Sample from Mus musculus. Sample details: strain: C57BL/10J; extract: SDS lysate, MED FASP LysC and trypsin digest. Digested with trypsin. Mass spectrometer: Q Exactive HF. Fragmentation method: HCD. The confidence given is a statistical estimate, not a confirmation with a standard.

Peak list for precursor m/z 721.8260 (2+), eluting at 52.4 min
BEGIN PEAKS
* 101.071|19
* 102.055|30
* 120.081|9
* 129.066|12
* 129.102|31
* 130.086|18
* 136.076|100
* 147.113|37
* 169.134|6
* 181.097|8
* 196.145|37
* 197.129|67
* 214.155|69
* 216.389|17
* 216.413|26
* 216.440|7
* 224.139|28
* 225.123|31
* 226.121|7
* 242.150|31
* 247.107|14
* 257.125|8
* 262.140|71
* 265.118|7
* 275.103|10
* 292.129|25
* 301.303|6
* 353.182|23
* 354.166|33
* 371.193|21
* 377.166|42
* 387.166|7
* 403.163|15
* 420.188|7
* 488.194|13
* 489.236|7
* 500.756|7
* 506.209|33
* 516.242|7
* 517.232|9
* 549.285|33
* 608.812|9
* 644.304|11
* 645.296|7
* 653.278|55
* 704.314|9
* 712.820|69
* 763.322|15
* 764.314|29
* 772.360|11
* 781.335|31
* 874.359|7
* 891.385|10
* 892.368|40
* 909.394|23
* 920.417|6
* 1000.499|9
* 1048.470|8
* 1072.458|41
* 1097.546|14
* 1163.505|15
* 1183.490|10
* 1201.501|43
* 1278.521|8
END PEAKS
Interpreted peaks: 147.113 y1 +K, 262.140 y2 +D, 377.166 y3 +D, 506.209 y4 +E, 653.278 y5 +F, 781.335 y6 +Q, 909.394 y7 +Q, 1072.458 y8 +Y, 1201.501 y9 +E, 242.150 b2 +QL, 371.193 b3 +E, 129.102 y1-H2O, 130.086 y1-NH3, 488.194 y4-H2O, 763.322 y6-H2O, 764.314 y6-NH3, 891.385 y7-H2O, 892.368 y7-NH3, 1183.490 y9-H2O, 224.139 b2-H2O, 225.123 b2-NH3, 353.182 b3-H2O, 354.166 b3-NH3, 516.242 b4-H2O, 517.232 b4-NH3, 644.304 b5-H2O, 772.360 b6-H2O, 920.417 b7-NH3, 1048.470 b8-H2O, 1163.505 b9-H2O, 1278.521 b10-H2O, 101.071 a1, 214.155 a2, 712.820 precursor-H2O^2+, 257.125 internal-QQ, 292.129 internal-YQ, 420.188 internal-YQQ, 102.055 immonium E, 120.081 immonium F, 136.076 immonium Y
Best match: QLEYQQFEDDK, 99%
Mods: none
Calculated mass: 1441.6361 Da
Precursor mass error: +0.9 ppm
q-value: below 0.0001